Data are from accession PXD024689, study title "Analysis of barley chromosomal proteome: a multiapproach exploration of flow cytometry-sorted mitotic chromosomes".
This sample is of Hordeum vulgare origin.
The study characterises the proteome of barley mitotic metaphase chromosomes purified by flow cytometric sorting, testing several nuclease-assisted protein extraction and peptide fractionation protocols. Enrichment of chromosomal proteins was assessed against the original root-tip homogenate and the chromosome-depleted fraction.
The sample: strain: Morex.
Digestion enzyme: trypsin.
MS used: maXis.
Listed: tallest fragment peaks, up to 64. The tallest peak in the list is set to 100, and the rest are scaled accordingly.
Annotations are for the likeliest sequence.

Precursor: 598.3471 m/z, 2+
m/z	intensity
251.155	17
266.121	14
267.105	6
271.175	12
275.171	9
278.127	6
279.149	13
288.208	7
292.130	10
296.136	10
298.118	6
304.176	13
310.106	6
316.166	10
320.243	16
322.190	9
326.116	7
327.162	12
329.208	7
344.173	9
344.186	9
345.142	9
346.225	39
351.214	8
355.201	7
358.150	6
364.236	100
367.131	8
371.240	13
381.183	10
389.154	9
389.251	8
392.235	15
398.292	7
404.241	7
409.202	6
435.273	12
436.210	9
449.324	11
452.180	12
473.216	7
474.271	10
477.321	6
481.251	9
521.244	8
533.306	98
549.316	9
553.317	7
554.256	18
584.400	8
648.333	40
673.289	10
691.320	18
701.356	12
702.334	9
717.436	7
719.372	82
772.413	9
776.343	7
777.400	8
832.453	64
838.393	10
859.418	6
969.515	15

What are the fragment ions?
- y2-NH3, 271.175
- int(HLA), 322.190
- b3-H2O, 346.225
- b3, 364.236
- y3-H2O, 371.240
- y3, 389.251
- int(LHLA), 435.273
- a4, 449.324
- b4, 477.321
- y5, 533.306
- y6, 648.333
- y7-H2O, 701.356
- y7, 719.372
- y8, 832.453
- y9, 969.515

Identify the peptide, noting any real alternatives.
ILHLADGSTLR 99%

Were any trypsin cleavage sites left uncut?
None present.